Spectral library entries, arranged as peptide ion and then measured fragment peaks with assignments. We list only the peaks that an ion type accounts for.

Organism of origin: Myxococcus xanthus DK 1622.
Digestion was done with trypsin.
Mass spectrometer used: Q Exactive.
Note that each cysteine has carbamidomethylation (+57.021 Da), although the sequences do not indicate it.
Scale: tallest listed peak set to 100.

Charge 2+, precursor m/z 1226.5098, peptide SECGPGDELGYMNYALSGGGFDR
175.119 34 (y1)
217.082 7 (b2)
270.109 19 (int. PGD)
290.146 5 (y2)
327.130 16 (int. GPGD)
377.116 4 (b3)
399.149 22 (int. PGDE)
494.233 7 (y4)
512.235 5 (int. PGDEL)
551.257 17 (y5)
608.278 42 (y6)
685.222 7 (b7-H2O)
695.310 80 (y7)
808.397 38 (y8)
814.267 6 (b8-H2O)
879.432 44 (y9)
1009.953 18 (y19++)
1042.496 20 (y10)
1156.547 37 (y11)
1287.578 49 (y12)
1450.650 32 (y13)
1507.664 100 (y14)
1620.751 37 (y15)
1731.790 5 (y16-H2O)
1749.785 22 (y16)
1864.816 7 (y17)
2018.877 7 (y19)
2075.914 5 (y20)
Confidence in the match: 99%

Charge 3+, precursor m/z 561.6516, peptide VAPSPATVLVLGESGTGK
129.103 45 (y1-H2O)
130.086 18 (y1-NH3)
143.118 41 (a2)
147.113 25 (y1)
171.113 46 (b2)
204.135 8 (y2)
305.181 8 (y3)
362.203 6 (y4)
449.236 26 (y5)
482.297 6 (int. PATVL)
553.301 24 (int. PSPATV)
635.301 100 (y7)
748.383 55 (y8)
836.492 6 (b9)
847.453 19 (y9)
Confidence in the match: 99%

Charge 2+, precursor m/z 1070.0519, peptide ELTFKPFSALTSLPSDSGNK
201.123 4 (int. SL)
215.139 11 (a2)
225.124 5 (b2-H2O)
243.133 12 (b2)
261.159 14 (y2)
276.171 44 (int. FK)
326.171 45 (b3-H2O)
344.182 28 (b3)
377.219 6 (int. TFK)
405.210 30 (y4)
463.254 5 (a4)
473.239 20 (b4-H2O)
491.244 4 (b4)
686.316 5 (y7-H2O)
687.301 11 (y7-NH3)
704.320 100 (y7)
817.409 11 (y8)
824.934 5 (y16++)
904.441 10 (y9)
1005.480 15 (y10)
1061.038 5 (precursor-H2O++)
1061.536 13 (precursor-NH3++)
1118.558 10 (y11)
1189.597 6 (y12)
1423.685 17 (y14)
1435.785 4 (b13)
1502.735 9 (y15-H2O)
1520.759 98 (y15)
1648.840 5 (y16)
Confidence in the match: 99%

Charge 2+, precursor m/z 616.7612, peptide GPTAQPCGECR
101.072 5 (imm(Q))
127.087 18 (a2)
155.082 20 (b2)
159.077 2 (int. GE-CO)
172.108 1 (int. AQ-CO)
173.093 2 (int. TA)
175.119 6 (y1)
181.097 2 (int. PT-H2O)
187.071 2 (int. GE)
199.108 2 (int. PT)
200.103 5 (int. AQ)
226.120 1 (int. QP)
228.134 2 (a3)
238.119 14 (b3-H2O)
256.129 18 (b3)
299.171 4 (a4)
309.156 16 (b4-H2O)
327.167 10 (b4)
335.148 8 (y2)
389.652 5 (y6++)
437.215 6 (b5-H2O)
444.677 4 (y7-H2O++)
455.225 6 (b5)
521.215 5 (y4)
681.242 4 (y5)
761.269 2 (y6-NH3)
778.297 100 (y6)
888.341 2 (y7-H2O)
889.327 8 (y7-NH3)
906.350 14 (y7)
977.398 11 (y8)
1078.440 9 (y9)
Confidence in the match: 99%